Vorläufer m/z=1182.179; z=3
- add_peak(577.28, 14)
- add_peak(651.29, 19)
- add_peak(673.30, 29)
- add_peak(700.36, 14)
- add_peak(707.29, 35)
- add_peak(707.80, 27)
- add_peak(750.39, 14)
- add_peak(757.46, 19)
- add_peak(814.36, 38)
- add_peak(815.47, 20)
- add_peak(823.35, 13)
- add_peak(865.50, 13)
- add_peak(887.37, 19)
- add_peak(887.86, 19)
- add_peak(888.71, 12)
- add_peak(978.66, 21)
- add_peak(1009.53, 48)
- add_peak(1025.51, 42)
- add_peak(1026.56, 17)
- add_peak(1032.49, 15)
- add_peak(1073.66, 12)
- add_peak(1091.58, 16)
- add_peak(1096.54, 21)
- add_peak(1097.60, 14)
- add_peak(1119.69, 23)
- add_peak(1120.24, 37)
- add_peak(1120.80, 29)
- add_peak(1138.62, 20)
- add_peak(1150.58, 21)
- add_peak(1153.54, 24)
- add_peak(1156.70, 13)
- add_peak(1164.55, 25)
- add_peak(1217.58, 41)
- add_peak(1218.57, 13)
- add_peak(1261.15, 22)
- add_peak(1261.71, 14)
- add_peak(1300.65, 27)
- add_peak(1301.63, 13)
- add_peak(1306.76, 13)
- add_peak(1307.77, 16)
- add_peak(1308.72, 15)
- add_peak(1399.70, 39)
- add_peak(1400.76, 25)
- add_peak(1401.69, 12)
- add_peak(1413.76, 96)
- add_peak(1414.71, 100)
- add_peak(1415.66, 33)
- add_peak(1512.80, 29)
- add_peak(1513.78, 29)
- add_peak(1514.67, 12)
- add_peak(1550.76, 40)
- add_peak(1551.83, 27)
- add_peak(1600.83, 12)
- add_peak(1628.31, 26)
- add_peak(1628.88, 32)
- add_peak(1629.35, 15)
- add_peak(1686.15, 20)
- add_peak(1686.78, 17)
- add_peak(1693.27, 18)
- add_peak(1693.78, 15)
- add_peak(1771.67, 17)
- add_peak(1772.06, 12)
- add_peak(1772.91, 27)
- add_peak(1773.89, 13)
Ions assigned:
| m/z | ion |
|---|---|
| 1414.71 | y12 isotope |
| 1413.76 | y12 |
| 1025.51 | b6 |
| 1217.58 | y10 |
| 1399.70 | b10 |
| 707.29 | y12 2+ |
| 1512.80 | b11 or y13 |
| 1300.65 | b9 |
| 1628.31 | b27 2+ |
| 1164.55 | b19 2+ |
| 1400.76 | b10 isotope |
| 1153.54 | b8 |
| 1096.54 | b7 |
| 815.47 | y6 |
| 887.37 | y15 2+ |
| 651.29 | b3 |
| 1026.56 | b6 isotope |
| 1032.49 | y8 |
| 750.39 | b4 |
| 1097.60 | b7 isotope |
| 1301.63 | b9 isotope |
| 1218.57 | y10 isotope |
| 1073.66 | y19 2+ |
Best hit: (+304.21)-EGC(+57.02)VC(+57.02)DAGFVLSGDTC(+57.02)VPVGQC(+57.02)GC(+57.02)LHDDR
Posterior probability: 99%
Alternatives: n/a
Elemental formula: C137[13C]7H227N41[15N]2O51S5
Explained intensity: 44%
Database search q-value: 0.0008
Protein match: VWFD domain-containing protein (F7GIC0)
Observed mass: 3543.515 Da
Residues whose order the peaks leave open: E1-C3, C5-D6, L11-D14, T15-V17, P18-V19, G20-Q21, C22-G23, C24-D27, D28-R29

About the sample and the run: The sample material stems from Macaca mulatta. Peptides were generated by digestion with trypsin. The mass spectrometer used for acquisition was Orbitrap Fusion. The fragment scans are low resolution (about ±0.5 m/z).